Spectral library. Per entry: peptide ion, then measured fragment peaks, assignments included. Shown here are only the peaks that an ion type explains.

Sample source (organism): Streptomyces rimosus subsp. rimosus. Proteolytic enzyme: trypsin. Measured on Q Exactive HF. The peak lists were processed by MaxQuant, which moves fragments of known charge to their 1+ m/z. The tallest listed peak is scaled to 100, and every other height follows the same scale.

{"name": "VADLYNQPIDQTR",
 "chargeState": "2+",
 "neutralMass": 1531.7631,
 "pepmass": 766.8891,
 "ms2": [[112.087, 3, "immonium R-NH3"], [136.076, 12, "immonium Y"], [143.118, 8, "a2"], [158.092, 4, "y1-NH3"], [171.113, 13, "b2"], [175.120, 24, "y1"], [243.109, 5, "internal NQ"], [276.167, 5, "y2"], [277.155, 3, "internal LY"], [278.115, 5, "internal YN"], [286.141, 52, "b3"], [300.156, 9, "internal ADL"], [371.230, 12, "a4"], [399.224, 8, "b4"], [404.227, 19, "y3"], [406.173, 3, "internal YNQ"], [519.253, 10, "y4"], [632.331, 3, "y5"], [676.331, 4, "b6"], [712.359, 5, "y6-NH3"], [729.390, 100, "y6"], [840.422, 11, "y7-NH3"], [857.448, 16, "y7"], [954.469, 6, "y8-NH3"], [971.493, 56, "y8"], [1134.557, 46, "y9"], [1247.634, 5, "y10"], [1362.671, 5, "y11"]]}
Chance of being right: 99%

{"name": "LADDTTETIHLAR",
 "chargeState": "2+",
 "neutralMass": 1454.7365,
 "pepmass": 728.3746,
 "ms2": [[110.072, 50, "immonium H"], [112.087, 8, "immonium R-NH3"], [157.134, 62, "a2"], [158.093, 9, "y1-NH3"], [159.077, 16, "internal AD-CO"], [175.120, 100, "y1"], [185.129, 54, "b2"], [187.072, 13, "internal AD"], [217.083, 11, "internal DT"], [246.157, 29, "y2"], [300.157, 18, "b3"], [332.109, 14, "internal DDT"], [359.241, 24, "y3"], [411.228, 15, "y7-H2O²⁺"], [415.182, 20, "b4"], [470.763, 8, "y8²⁺"], [496.302, 63, "y4"], [521.288, 11, "y9²⁺"], [578.800, 14, "y10²⁺"], [609.384, 17, "y5"], [636.311, 14, "y11²⁺"], [671.833, 17, "y12²⁺"], [710.438, 79, "y6"], [839.473, 68, "y7"], [940.526, 71, "y8"], [1041.579, 44, "y9"], [1156.591, 34, "y10"], [1253.606, 10, "y11-H2O"], [1271.628, 79, "y11"], [1342.647, 12, "y12"]]}
Chance of being right: 99%

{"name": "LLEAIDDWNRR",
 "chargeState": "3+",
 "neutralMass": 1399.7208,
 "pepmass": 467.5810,
 "ms2": [[102.056, 7, "immonium E"], [112.088, 8, "immonium R-NH3"], [158.093, 4, "y1-NH3"], [159.092, 5, "immonium W"], [175.120, 35, "y1"], [199.181, 50, "a2"], [227.176, 11, "b2"], [428.238, 5, "y3-NH3"], [614.321, 5, "y4-NH3"], [631.345, 57, "y4"], [729.346, 7, "y5-NH3"], [746.371, 44, "y5"], [844.372, 21, "y6-NH3"], [861.403, 9, "y6"], [957.452, 5, "y7-NH3"], [974.483, 11, "y7"], [1045.521, 49, "y8"], [1156.553, 36, "y9-H2O"], [1174.563, 100, "y9"], [1287.648, 49, "y10"]]}
Chance of being right: 99%

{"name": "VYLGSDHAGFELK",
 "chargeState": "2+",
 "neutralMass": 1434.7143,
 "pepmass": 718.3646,
 "ms2": [[110.072, 7, "immonium H"], [129.103, 18, "y1-H2O"], [130.087, 14, "y1-NH3"], [136.076, 75, "immonium Y"], [147.113, 24, "y1"], [171.114, 3, "internal LG"], [235.145, 96, "a2"], [242.187, 3, "y2-H2O"], [249.160, 13, "internal YL-CO"], [260.198, 26, "y2"], [263.140, 71, "b2"], [277.156, 5, "internal YL"], [371.229, 2, "y3-H2O"], [373.173, 4, "internal LGSD"], [389.239, 3, "y3"], [397.147, 3, "internal GSDH"], [593.331, 20, "y5"], [664.369, 20, "y6"], [772.365, 4, "b7"], [801.425, 14, "y7"], [843.397, 4, "b8"], [900.421, 3, "b9"], [916.453, 9, "y8"], [1003.487, 18, "y9"], [1042.500, 11, "y10-H2O"], [1047.501, 4, "b10"], [1060.509, 96, "y10"], [1155.584, 12, "y11-H2O"], [1173.593, 100, "y11"], [1176.537, 14, "b11"], [1336.657, 28, "y12"], [1435.723, 59, "parent"]]}
Chance of being right: 99%